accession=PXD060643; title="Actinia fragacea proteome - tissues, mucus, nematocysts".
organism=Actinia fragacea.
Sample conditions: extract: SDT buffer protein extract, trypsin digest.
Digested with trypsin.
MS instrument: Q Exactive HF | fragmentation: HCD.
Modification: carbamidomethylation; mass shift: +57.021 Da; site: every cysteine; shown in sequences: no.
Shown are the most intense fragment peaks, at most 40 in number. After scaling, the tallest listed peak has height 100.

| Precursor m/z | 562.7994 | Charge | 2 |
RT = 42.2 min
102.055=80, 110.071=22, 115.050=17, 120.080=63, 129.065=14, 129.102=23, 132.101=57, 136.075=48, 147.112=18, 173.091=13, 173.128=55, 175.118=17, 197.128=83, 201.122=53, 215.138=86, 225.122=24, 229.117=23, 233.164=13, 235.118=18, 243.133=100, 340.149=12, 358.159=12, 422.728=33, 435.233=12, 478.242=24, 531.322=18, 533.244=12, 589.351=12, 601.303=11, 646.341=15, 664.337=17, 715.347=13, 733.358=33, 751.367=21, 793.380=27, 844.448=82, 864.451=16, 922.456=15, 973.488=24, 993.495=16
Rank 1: SLPHAGSTLEL (high, 99%)
Explained intensity: 37%
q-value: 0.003
Protein match: Cystatin-B-like (LOC116289937, A0A6P8HAV4)
Observed mass: 1123.584 Da
Specificity: one end was not made by the enzyme
Order not fixed by the main ion series: S1-L2, P3-H4, A5-T8
Fragment ions: 132.101: y1 | 201.122: b2 | 435.233: b4 | 751.367: b8 | 864.451: b9 | 993.495: b10 | 243.133: y2-18 | 733.358: b8-18 | 173.128: a2 | 102.055: E immonium | 110.071: H immonium